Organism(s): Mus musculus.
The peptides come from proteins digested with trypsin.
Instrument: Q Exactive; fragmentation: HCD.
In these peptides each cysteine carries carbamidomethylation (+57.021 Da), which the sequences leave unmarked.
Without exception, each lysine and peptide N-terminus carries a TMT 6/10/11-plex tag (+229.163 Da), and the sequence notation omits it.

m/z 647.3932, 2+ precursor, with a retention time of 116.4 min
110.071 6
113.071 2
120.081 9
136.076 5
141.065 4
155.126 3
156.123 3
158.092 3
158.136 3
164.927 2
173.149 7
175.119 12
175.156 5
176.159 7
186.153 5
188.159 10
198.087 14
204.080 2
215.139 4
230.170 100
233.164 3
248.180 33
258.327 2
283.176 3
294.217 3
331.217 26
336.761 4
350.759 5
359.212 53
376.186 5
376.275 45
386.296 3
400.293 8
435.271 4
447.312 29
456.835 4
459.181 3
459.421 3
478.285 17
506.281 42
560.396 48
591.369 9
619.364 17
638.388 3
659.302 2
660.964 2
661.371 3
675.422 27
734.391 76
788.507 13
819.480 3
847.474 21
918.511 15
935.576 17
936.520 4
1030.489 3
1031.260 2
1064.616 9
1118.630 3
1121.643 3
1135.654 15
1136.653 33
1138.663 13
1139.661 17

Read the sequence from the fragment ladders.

From precursor m/z 647.3932 and charge 2+, the neutral mass comes to 1292.772 Da.

Series: y; read from: C-terminus; start: water plus a proton (19.018):
y1 376.275: +357.257 = K(+229.16)
y2 447.312: +71.037 = A
y3 560.396: +113.084 = L/I
y4 675.422: +115.026 = D
y5 788.507: +113.085 = L/I
y6 935.576: +147.069 = F
Last y ion to MH+: 358.20 = E with the terminal +229.16

b series (read from the N-terminus; start 1.007, a proton):
b1 359.212: +358.205 = E with the terminal +229.16
b2 506.281: +147.069 = F
b3 619.364: +113.083 = L/I
b4 734.391: +115.027 = D
b5 847.474: +113.083 = L/I
b6 918.511: +71.037 = A
Delta mass, final b ion to full peptide (MH+ minus water): 357.26 = K(+229.16)

EFIDLAK is the matched peptide, and its calculated mass is 1292.775 Da. Note that the steps do not separate L from I.

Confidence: confident, 99%
Explained peaks: y1 at 376.275, y2 at 447.312, y3 at 560.396, y4 at 675.422, y5 at 788.507, y6 at 935.576, b1 at 359.212, b2 at 506.281, b3 at 619.364, b4 at 734.391, b5 at 847.474, b6 at 918.511, a1 at 331.217, a2 at 478.285, a3 at 591.369, a5 at 819.480, precursor-H2O++ at 638.388, FID internal at 376.186, imm(F) at 120.081, intact tag at 230.170